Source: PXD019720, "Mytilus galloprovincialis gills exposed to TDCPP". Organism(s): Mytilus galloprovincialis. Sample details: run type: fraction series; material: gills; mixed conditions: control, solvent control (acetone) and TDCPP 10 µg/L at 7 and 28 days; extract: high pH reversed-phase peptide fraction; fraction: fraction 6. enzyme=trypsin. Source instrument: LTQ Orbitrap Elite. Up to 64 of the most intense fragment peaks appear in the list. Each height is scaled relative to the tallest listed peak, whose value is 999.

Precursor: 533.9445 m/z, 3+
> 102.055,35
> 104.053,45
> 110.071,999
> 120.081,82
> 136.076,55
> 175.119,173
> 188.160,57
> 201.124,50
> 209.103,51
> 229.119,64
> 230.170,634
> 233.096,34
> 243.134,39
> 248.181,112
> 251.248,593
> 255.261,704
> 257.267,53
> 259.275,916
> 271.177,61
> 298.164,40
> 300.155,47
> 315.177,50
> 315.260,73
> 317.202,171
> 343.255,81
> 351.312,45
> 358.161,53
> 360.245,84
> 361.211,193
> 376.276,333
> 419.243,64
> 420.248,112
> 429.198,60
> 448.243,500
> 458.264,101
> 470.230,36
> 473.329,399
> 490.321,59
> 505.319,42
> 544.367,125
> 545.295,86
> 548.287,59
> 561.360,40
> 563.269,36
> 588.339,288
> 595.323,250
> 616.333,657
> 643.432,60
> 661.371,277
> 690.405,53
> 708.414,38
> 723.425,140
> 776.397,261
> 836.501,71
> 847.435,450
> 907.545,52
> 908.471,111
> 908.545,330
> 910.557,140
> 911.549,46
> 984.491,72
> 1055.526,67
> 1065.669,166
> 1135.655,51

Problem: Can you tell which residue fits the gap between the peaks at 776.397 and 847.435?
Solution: The peaks are 71.038 apart, matching alanine (A) with residue mass 71.037.

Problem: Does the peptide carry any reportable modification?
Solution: Yes, the following: a TMT 6/10/11-plex tag on the N-terminus.

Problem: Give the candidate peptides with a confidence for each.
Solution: {"[+229.1629]-SMPAHADLEMLR": 0.99}

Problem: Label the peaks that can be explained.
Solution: E immonium (102.055), M immonium (104.053), H immonium (110.071), y1 (175.119), intact tag (230.170), y2-17 (271.177), int ADL (300.155), b1 (317.202), int DLE (358.161), y3 (419.243), a2 (420.248), int ADLE (429.198), b2 (448.243), b7^2 (470.230), b3 (545.295), y4 (548.287), a4 (588.339), b4 (616.333), y5 (661.371), y6 (776.397), y7 (847.435), y8 (984.491), y9 (1055.526)

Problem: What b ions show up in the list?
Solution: b1, b2, b3, b4 and b7.

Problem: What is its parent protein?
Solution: Dynein axonemal intermediate chain 4 (MGAL_10B048870, A0A8B6GZR0), residues 392 to 403.